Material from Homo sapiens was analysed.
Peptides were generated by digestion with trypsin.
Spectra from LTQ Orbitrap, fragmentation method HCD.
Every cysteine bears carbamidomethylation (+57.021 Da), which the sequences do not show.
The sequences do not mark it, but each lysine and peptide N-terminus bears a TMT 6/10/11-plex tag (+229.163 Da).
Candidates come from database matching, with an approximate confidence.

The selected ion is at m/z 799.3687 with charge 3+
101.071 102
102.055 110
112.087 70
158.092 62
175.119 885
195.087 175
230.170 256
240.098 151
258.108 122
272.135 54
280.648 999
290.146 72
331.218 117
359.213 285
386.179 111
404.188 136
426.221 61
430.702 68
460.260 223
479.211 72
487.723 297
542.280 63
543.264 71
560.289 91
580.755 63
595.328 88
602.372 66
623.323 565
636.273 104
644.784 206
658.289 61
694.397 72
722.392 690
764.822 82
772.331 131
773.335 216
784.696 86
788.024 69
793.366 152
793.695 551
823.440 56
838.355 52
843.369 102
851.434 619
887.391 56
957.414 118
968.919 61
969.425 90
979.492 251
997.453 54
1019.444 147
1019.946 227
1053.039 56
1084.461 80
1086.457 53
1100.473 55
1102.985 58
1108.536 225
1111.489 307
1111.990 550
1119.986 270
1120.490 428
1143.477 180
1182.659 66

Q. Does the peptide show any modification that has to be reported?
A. No, none to report.

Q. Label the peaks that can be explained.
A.
ion	m/z
y1	175.12
y2	290.15
y3	404.19
y4	560.29
y4²⁺	280.65
y7²⁺	430.70
y8²⁺	487.72
y10²⁺	580.76
y11²⁺	644.78
y13²⁺	773.34
y15²⁺	887.39
y16²⁺	968.92
y17²⁺	1019.44
b1	359.21
b2	460.26
b3	623.32
b4	722.39
b5	851.43
b6	979.49
b7	1108.54
b17²⁺	1111.49
y1-NH3	158.09
y2-H2O	272.14
y3-H2O	386.18
y4-H2O	542.28
y4-NH3	543.26
y5-NH3	658.29
y6-NH3	772.33
y7-NH3	843.37
y8-NH3	957.41
y8-NH3²⁺	479.21
y9-NH3	1086.46
y10-NH3	1143.48
y11-NH3²⁺	636.27
y13-NH3²⁺	764.82
b17-NH3²⁺	1102.99
a1	331.22
a3	595.33
a4	694.40
a5	823.44
prec-H2O³⁺	793.37
prec-NH3³⁺	793.70
int. EQ-H2O	240.10
int. EQ	258.11
Q immonium	101.07
E immonium	102.06
R-NH3 immonium	112.09
tag ion	230.17
y16²⁺ isotope	969.43
y17²⁺ isotope	1019.95
b17²⁺ isotope	1111.99

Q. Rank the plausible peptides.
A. {"ETYVEQEQGENANDRNDR": "99%"}